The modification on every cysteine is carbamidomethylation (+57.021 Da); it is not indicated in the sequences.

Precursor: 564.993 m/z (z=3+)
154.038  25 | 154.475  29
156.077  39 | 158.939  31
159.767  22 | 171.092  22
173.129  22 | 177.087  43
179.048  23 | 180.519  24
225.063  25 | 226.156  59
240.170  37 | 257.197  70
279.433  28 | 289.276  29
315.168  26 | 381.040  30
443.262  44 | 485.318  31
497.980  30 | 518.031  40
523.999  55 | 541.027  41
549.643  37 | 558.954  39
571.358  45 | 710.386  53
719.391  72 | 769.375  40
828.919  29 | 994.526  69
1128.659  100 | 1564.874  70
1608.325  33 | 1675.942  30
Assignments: 177.087 -> y2, 240.170 -> b2-NH3, 257.197 -> b2, 315.168 -> KGE internal, 443.262 -> b4, 571.358 -> b5, 710.386 -> y13-NH3^2, 769.375 -> y7, 994.526 -> y9, 1564.874 -> y14
Candidates:
- KKGEKKPKFTKDTSA [0.99]
Elemental formula: C75H129N21O23
Monoisotopic mass: 1691.9570 Da
Bonds covered: 7 of 14
Protein match: Large ribosomal subunit protein eL6 (rpl-6, P47991)
Protein positions: 31-45
Species: Caenorhabditis elegans
Termini: one end was not made by the enzyme

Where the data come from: The sample material stems from Caenorhabditis elegans. Conditions of this sample: strain: syp-4::ha(ie29); gfp::cosa-1(meIs8); genotype: HA-tagged SYP-4, GFP-tagged COSA-1; material: meiotic nuclei from germline; time: young adult (48 hours after L1); medium: peptone-enriched nematode growth medium with E. coli OP50; treatment: bait: anti-HA antibody (SYP-4::HA); extract: anti-HA immunoprecipitation, in-gel digestion. Protease used: chymotrypsin.